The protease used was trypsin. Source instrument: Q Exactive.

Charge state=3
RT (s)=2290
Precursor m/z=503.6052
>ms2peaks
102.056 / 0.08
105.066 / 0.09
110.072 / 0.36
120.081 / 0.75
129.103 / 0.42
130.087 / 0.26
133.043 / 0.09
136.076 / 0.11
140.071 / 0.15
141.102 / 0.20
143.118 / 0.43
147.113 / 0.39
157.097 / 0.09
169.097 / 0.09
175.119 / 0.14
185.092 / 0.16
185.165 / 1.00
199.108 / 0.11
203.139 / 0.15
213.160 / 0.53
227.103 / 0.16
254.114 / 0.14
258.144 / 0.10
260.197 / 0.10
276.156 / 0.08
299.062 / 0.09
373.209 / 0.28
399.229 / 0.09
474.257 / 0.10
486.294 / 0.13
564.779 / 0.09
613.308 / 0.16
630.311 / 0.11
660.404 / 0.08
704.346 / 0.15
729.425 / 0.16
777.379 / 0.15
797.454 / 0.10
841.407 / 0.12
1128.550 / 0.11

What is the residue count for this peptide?
Residues: 14.

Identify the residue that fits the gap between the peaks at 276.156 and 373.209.
The interval measures 97.053 and matches proline (P), residue mass 97.053.

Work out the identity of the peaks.
102.056 [immonium E]; 110.072 [immonium H]; 129.103 [y1-H2O]; 130.087 [y1-NH3]; 141.102 [int. AP-CO]; 147.113 [y1]; 157.097 [int. PS-CO]; 169.097 [int. AP]; 185.092 [int. PS]; 185.165 [a2]; 199.108 [int. TP]; 213.160 [b2]; 227.103 [int. PE]; 258.144 [y2-H2O]; 276.156 [y2]; 373.209 [y3]; 474.257 [y4]; 564.779 [y10++]; 613.308 [y11++]; 704.346 [y6]; 841.407 [y7]; 1128.550 [y10]

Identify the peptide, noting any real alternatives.
VLAPSSLHTETPEK (high)